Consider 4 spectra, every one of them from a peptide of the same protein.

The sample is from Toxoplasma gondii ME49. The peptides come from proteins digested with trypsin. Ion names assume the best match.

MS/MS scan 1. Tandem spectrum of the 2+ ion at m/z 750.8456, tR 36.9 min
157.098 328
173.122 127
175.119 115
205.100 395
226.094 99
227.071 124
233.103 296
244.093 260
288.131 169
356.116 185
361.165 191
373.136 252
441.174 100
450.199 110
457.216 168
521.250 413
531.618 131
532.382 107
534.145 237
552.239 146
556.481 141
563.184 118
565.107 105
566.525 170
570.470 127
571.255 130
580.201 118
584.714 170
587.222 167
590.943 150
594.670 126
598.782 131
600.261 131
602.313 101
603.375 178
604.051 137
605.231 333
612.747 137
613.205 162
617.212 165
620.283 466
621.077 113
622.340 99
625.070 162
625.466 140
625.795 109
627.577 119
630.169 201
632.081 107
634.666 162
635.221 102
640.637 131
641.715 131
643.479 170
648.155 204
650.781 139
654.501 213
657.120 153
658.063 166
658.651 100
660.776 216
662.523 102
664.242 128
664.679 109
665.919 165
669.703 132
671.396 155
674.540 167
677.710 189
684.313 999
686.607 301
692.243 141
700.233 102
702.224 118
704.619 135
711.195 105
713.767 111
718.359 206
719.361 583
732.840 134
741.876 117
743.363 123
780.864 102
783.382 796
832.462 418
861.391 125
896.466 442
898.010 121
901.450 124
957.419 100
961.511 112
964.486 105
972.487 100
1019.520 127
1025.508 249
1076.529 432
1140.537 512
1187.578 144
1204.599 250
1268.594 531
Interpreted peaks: 175.119 is y1 +R | 521.250 is y4 +AQM(ox) | 684.313 is y5 +Y | 783.382 is y6 +V | 896.466 is y7 +I | 1025.508 is y8 +E | 1140.537 is y9 +D | 1268.594 is y10 +Q | 832.462 is y7-CH4SO | 961.511 is y8-CH4SO | 1204.599 is y10-CH4SO | 625.795 is y10-H2O^2+ | 205.100 is a2 | 373.136 is int(QDE)
Top hit: TMQDEIVYAQM(ox)R, 99%

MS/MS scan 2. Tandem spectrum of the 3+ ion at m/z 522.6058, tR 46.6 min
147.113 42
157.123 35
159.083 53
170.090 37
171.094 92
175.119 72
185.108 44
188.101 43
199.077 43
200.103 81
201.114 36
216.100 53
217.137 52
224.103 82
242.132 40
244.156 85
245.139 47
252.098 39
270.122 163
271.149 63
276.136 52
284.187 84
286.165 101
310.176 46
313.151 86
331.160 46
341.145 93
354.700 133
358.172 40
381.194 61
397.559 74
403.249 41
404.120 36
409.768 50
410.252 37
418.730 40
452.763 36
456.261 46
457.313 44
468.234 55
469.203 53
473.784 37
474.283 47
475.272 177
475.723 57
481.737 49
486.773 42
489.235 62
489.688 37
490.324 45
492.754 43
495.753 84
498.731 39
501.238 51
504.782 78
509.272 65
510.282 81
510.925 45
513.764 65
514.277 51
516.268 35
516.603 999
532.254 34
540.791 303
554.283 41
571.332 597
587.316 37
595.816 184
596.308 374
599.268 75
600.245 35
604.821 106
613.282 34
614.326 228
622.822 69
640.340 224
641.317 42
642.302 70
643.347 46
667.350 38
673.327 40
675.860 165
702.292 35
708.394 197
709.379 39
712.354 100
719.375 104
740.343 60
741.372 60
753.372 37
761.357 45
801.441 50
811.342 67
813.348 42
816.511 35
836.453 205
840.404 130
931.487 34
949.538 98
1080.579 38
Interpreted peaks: 175.119 is y1 +R | 474.283 is y3 +WL | 571.332 is y4 +P | 708.394 is y5 +H | 354.700 is y5^2+ | 836.453 is y6 +Q | 418.730 is y6^2+ | 949.538 is y7 +L | 475.272 is y7^2+ | 1080.579 is y8 +M | 540.791 is y8^2+ | 604.821 is y9^2+ +Q | 640.340 is y10^2+ +A | 675.860 is y11^2+ +A | 719.375 is y12^2+ +S | 216.100 is b2 +QS | 358.172 is b4 +AA | 596.308 is y9-NH3^2+ | 667.350 is y11-NH3^2+ | 341.145 is b4-NH3 | 469.203 is b5-NH3 | 600.245 is b6-NH3 | 840.404 is b8-H2O | 489.235 is b9-H2O^2+ | 188.101 is a2 | 516.603 is parent-H2O^3+ | 200.103 is int(AQ)
Top hit: QSAAQMLQHPWLR, 99%

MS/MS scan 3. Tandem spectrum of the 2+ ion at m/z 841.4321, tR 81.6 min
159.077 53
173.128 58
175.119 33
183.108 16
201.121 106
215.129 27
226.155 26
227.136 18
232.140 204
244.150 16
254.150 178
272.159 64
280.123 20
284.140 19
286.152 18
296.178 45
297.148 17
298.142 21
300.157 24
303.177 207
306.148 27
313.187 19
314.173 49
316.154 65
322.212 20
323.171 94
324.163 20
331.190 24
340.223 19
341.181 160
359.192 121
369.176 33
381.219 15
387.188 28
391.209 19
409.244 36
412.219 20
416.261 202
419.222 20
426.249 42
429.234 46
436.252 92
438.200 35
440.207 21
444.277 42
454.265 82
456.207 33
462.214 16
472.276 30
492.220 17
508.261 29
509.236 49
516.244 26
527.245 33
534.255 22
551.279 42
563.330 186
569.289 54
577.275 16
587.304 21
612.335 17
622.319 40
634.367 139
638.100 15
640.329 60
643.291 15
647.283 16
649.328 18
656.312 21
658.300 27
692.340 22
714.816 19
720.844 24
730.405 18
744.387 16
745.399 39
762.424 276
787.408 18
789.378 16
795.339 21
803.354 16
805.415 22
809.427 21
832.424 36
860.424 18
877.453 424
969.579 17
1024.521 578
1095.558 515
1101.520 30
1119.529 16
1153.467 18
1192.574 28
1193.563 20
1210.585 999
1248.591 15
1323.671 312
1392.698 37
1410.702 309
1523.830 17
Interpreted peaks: 175.119 is y1 +R | 232.140 is y2 +G | 303.177 is y3 +A | 416.261 is y4 +L | 563.330 is y5 +F | 634.367 is y6 +A | 762.424 is y7 +Q | 877.453 is y8 +D | 1024.521 is y9 +F | 1095.558 is y10 +A | 1210.585 is y11 +D | 1323.671 is y12 +L | 1410.702 is y13 +S | 159.077 is b2 +GT | 272.159 is b3 +L | 359.192 is b4 +S | 472.276 is b5 +L | 587.304 is b6 +D | 805.415 is b8 +AF | 1119.529 is b11 +DQA | 286.152 is y3-NH3 | 745.399 is y7-NH3 | 860.424 is y8-NH3 | 1192.574 is y11-H2O | 1193.563 is y11-NH3 | 1392.698 is y13-H2O | 254.150 is b3-H2O | 341.181 is b4-H2O | 454.265 is b5-H2O | 569.289 is b6-H2O | 640.329 is b7-H2O | 1101.520 is b11-H2O | 1248.591 is b12-H2O | 832.424 is parent-H2O^2+ | 300.157 is int(LDA) | 387.188 is int(SLDA) | 429.234 is int(LSLD)
Top hit: GTLSLDAFDQAFLAGR, 99%

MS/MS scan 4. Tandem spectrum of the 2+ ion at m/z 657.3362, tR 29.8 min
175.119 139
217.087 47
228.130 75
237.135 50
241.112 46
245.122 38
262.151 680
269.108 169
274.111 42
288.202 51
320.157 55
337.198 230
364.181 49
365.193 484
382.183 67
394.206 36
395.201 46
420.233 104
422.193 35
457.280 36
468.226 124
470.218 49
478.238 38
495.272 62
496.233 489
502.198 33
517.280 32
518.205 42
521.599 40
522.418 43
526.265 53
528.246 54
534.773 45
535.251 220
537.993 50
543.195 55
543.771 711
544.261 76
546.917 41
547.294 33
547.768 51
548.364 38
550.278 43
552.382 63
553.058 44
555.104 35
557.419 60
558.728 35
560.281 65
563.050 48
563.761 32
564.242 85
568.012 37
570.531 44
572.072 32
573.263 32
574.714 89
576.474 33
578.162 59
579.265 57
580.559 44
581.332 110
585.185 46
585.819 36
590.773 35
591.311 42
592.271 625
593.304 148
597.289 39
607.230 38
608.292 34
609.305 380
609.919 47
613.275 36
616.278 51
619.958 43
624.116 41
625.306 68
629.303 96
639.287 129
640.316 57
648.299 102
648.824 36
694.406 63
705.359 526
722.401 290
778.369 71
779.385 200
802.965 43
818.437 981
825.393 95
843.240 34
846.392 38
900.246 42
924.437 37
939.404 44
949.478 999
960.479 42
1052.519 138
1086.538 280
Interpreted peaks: 175.119 is y1 +R | 262.151 is y2 +S | 535.251 is y5 +GTD | 592.271 is y6 +G | 705.359 is y7 +L | 818.437 is y8 +L | 949.478 is y9 +M | 1086.538 is y10 +H | 543.771 is y10^2+ | 593.304 is y11^2+ +V | 365.193 is b4 | 496.233 is b5 +M | 722.401 is b7 +LL | 1052.519 is b11 | 245.122 is y2-NH3 | 591.311 is b6-H2O | 337.198 is a4 | 694.406 is a7 | 648.824 is parent-NH3^2+ | 237.135 is int(VH) | 241.112 is int(HM-CO) | 269.108 is int(HM) | 495.272 is int(HMLL)
Top hit: GAVHMLLGGTDSR, 99%

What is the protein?
non-specific serine/threonine protein kinase (TGME49_253440, S8FAN7).